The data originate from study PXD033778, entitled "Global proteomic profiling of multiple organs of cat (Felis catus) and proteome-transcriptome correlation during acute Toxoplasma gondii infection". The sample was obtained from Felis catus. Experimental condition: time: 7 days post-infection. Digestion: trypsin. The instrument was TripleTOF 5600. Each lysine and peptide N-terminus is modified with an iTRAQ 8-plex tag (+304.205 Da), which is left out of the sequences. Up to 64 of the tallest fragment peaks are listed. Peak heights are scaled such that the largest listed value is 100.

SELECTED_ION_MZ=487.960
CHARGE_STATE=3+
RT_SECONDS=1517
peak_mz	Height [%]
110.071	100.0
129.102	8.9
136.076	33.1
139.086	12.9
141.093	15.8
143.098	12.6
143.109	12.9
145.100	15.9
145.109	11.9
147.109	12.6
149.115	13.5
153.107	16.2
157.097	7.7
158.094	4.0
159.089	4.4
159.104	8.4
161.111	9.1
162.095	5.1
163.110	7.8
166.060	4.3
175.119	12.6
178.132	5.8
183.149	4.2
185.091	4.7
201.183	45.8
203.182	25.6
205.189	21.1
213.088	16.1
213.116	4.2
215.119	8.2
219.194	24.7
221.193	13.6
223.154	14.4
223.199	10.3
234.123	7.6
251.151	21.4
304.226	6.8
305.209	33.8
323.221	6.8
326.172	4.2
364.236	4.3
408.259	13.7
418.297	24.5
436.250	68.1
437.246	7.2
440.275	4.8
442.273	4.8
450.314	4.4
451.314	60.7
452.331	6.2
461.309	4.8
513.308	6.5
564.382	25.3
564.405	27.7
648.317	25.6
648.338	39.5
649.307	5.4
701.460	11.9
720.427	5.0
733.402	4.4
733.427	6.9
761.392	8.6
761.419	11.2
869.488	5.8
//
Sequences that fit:
1. MPDLHLK (prob. 98%)
Modified residues: only the fixed ones
Formula: C52[13C]14H112N16[15N]2O16S
Matched intensity: 35%
Backbone bonds with an ion: 5 of 6
Protein match: AHNAK nucleoprotein (AHNAK, A0ABI8ARF9)
Taxon: Felis catus
Residues whose order the peaks leave open: P2-D3
Annotation:
110.071: immonium H
326.172: internal PDL
364.236: internal LHL
408.259: a(1)
436.250: b(1)
451.314: y(1)
564.405: y(2)
648.338: b(3)
701.460: y(3)
733.427: a(4)
761.419: b(4)